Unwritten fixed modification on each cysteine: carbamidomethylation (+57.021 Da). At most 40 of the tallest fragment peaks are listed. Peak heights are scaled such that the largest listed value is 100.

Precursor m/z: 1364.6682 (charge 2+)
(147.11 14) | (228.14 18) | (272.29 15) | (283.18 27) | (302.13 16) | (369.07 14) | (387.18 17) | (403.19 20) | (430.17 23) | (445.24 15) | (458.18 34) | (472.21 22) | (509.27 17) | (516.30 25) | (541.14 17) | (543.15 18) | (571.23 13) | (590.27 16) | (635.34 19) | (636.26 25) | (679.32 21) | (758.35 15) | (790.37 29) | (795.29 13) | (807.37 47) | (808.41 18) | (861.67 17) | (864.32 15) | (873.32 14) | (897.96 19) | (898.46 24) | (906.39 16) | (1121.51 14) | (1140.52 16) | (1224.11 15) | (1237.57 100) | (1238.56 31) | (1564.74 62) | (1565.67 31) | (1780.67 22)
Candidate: IGGIMVYDVSEPTEPSFVQYINNR (confidence 0.99)
Modifications: none
Molecular formula: C122H186N30O39S
Monoisotopic mass: 2727.3214 Da
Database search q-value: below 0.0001
Protein: Hemolysin-type calcium-binding region (Tery_3467, Q10YW6)
Location: 862-885
Fragment ions: 228.14 b3, 403.19 y3, 472.21 b5, 516.30 y4, 571.23 b6, 679.32 y5, 790.37 y6-NH3, 807.37 y6, 808.41 y6 isotope, 906.39 y7, 1140.52 y9, 1237.57 y10, 1238.56 y10 isotope, 1564.74 y13, 1565.67 y13 isotope, 1780.67 y15

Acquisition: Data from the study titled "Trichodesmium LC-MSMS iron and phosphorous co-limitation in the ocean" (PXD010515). Species: Trichodesmium erythraeum IMS101. Digestion of the proteins employed trypsin. Instrument | Orbitrap Fusion. MS2 resolution: low (0.5 m/z tolerance).